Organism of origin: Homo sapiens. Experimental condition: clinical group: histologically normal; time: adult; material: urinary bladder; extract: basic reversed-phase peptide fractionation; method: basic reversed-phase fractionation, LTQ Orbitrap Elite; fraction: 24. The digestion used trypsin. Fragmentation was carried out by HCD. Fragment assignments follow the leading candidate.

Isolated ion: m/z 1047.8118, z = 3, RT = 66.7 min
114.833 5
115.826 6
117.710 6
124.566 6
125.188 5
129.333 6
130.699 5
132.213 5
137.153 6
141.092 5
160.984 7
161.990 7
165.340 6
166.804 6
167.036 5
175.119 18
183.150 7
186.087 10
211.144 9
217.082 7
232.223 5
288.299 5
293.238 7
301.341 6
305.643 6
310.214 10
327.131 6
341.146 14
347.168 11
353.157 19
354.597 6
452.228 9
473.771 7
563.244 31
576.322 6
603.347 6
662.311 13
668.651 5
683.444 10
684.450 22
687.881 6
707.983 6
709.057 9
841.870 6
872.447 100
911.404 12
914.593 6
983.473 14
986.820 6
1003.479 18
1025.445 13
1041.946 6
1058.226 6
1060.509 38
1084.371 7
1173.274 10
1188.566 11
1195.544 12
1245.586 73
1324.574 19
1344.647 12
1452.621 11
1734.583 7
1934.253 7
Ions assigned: 175.119 (y1 +R) | 347.168 (y3 +GD) | 563.244 (y5 +SE) | 662.311 (y6 +V) | 872.447 (y8 +PL) | 1003.479 (y9 +M) | 1060.509 (y10 +G) | 1188.566 (y11 +Q) | 1245.586 (y12 +G) | 1344.647 (y13 +V) | 353.157 (b3 +SQH) | 452.228 (b4 +V) | 341.146 (b7++ +N[Deamidated]GG) | 911.404 (b9 +VM) | 1025.445 (b10 +N) | 1195.544 (b12 +GL) | 183.150 (internal PL-CO) | 186.087 (internal GQ) | 211.144 (internal PL) | 217.082 (internal SE) | 310.214 (internal PLV)
Sequences that fit:
1) SQHVN[Deamidated]GGVMNGLEQSEEVGQGMPLVSEGDR [highly likely]
PTMs: deamidation on N5 | Formula: C127H205N39O50S2 | Protein: Nestin (NES, P48681) | Organism: Homo sapiens | Precursor neutral mass: 3140.414 Da | Stretches of unproven order: S1-H3, N5-G7, V8-M9, G11-L12, E13-E17, P23-L24, S26-E27, G28-D29